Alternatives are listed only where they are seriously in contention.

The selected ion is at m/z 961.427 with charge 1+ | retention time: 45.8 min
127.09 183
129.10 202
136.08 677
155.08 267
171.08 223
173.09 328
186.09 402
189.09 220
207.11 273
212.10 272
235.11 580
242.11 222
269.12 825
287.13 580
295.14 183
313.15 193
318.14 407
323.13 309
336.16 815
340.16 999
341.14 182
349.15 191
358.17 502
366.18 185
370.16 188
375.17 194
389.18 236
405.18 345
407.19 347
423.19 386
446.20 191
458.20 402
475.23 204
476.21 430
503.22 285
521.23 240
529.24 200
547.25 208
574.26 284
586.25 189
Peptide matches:
* GQTAYATSY (prob. 0.99)
Monoisotopic mass: 960.4189 Da; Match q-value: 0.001; Source protein: RNA-binding protein EWS (EWSR1, Q01844); Neutral mass: 960.420 Da
Matched peaks:
127.09 183 n/a
129.10 202 n/a
136.08 677 immonium Y
155.08 267 n/a
171.08 223 n/a
173.09 328 n/a
186.09 402 b2
189.09 220 n/a
207.11 273 n/a
212.10 272 n/a
235.11 580 n/a
242.11 222 n/a
269.12 825 n/a
287.13 580 b3
295.14 183 n/a
313.15 193 n/a
318.14 407 TAY-H2O internal
323.13 309 n/a
336.16 815 TAY internal
340.16 999 b4-H2O
341.14 182 b4-NH3
349.15 191 n/a
358.17 502 b4
366.18 185 n/a
370.16 188 y3
375.17 194 n/a
389.18 236 n/a
405.18 345 n/a
407.19 347 TAYA internal
423.19 386 y4-H2O
446.20 191 n/a
458.20 402 n/a
475.23 204 n/a
476.21 430 n/a
503.22 285 b5-H2O
521.23 240 b5
529.24 200 n/a
547.25 208 n/a
574.26 284 b6-H2O
586.25 189 y5-H2O

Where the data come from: The material is from Homo sapiens. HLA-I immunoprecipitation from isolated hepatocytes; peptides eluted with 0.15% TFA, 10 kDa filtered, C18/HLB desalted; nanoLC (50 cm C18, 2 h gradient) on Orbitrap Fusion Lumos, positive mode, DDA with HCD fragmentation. Sample conditions: extract: HLA-I bound peptides (immunoprecipitation). Prep note: protease digestion skipped. The fragmentation method was HCD, and the measurements were made on Orbitrap Fusion Lumos.